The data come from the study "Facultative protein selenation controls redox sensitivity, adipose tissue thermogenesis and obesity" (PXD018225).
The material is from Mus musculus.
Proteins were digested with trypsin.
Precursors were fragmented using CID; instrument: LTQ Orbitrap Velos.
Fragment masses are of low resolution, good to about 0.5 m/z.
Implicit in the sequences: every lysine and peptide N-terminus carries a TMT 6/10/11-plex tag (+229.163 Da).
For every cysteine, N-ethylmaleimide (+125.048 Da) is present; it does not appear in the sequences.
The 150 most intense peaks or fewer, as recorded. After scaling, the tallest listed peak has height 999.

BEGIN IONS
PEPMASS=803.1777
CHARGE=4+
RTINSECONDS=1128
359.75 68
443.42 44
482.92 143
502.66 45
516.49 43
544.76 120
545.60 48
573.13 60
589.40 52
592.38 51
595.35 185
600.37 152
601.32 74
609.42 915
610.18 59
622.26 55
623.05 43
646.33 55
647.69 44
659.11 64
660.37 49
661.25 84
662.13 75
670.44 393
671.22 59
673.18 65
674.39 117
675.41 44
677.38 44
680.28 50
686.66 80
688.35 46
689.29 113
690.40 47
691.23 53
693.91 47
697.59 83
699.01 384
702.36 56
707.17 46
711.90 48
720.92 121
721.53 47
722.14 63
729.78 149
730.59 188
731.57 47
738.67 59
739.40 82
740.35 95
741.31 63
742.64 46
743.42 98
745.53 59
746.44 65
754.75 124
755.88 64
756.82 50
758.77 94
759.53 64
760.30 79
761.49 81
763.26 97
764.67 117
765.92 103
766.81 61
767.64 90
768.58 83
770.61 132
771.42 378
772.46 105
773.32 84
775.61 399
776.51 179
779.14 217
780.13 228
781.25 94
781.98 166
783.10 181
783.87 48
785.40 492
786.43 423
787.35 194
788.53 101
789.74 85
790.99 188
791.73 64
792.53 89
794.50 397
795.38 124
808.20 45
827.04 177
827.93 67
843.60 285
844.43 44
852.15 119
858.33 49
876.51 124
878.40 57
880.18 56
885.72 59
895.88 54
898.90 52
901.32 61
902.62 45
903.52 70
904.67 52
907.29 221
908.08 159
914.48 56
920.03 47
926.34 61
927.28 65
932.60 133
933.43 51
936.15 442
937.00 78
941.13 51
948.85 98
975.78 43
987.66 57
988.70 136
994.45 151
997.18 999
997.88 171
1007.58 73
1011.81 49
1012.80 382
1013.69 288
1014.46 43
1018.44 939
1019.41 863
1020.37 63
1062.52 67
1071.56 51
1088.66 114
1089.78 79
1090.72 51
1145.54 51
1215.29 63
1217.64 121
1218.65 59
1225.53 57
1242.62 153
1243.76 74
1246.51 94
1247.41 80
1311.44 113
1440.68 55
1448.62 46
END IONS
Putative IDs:
#1 GESGNKGEPGSVGAQGPPGPSGEEGKR | 98%
PTMs: only the fixed ones; Monoisotopic mass: 3208.6681 Da; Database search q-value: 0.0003; Measured neutral mass: 3208.682 Da; Stretches of unproven order: G1-N5, K6-E8, G13-A14, G19-E23, G25-K26
Identified fragments: 589.40: y3+ | 1145.54: y9+ | 1242.62: y10+ | 670.44: y11++ | 699.01: y12++ | 763.26: y13++ | 827.04: y15++ | 876.51: y16++ | 948.85: y18++ | 997.18: y19++ | 674.39: b5+ | 1217.64: b8+ | 609.42: b8++ | 686.66: b10++ | 843.60: b14++ | 936.15: b16++ | 1246.51: b23++ | 1311.44: b24++ | 1012.80: b26+++ | 544.76: b7++ or y8++ | 1088.66: y8+ or b7+ | 675.41: b5+ isotope | 1218.65: b8+ isotope | 1243.76: y10+ isotope